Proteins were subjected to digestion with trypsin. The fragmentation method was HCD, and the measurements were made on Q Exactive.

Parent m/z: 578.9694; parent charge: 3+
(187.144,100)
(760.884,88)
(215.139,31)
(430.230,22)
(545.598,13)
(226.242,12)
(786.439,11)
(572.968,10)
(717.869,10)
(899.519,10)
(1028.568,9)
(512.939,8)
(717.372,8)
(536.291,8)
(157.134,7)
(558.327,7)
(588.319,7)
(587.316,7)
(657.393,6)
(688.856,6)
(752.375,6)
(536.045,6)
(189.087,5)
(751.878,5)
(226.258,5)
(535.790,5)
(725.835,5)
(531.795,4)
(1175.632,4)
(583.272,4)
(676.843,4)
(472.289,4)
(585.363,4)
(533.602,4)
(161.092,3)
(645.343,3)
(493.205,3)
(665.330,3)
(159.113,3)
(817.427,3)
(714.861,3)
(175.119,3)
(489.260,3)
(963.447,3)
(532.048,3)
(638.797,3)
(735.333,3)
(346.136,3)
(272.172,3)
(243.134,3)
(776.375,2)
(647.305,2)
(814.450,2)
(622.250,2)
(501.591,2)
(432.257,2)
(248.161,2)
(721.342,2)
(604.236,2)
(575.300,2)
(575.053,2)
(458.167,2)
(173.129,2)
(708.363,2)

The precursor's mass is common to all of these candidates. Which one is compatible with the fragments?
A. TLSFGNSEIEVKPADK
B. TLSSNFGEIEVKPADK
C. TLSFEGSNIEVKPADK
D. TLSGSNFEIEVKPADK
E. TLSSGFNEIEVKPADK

TLSGSNFEIEVKPADK, option D. b and y ions matched in the spectrum: 10 for A, 10 for B, 9 for C, 14 for D and 11 for E.

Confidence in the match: 99%
Peak assignments: 187.144 a2 | 215.139 b2 | 243.134 int. EI | 346.136 int. SGSN | 430.230 y4 | 558.327 y5 | 572.968 p-H2O+++ | 588.319 y10++ | 645.343 y11++ | 657.393 y6 | 688.856 y12++ | 708.363 y13-H2O++ | 717.372 y13++ | 717.869 y13++ iso1 | 751.878 y14-H2O++ | 752.375 y14-NH3++ | 760.884 y14++ | 786.439 y7 | 817.427 y15++ | 899.519 y8 | 1028.568 y9 | 1175.632 y10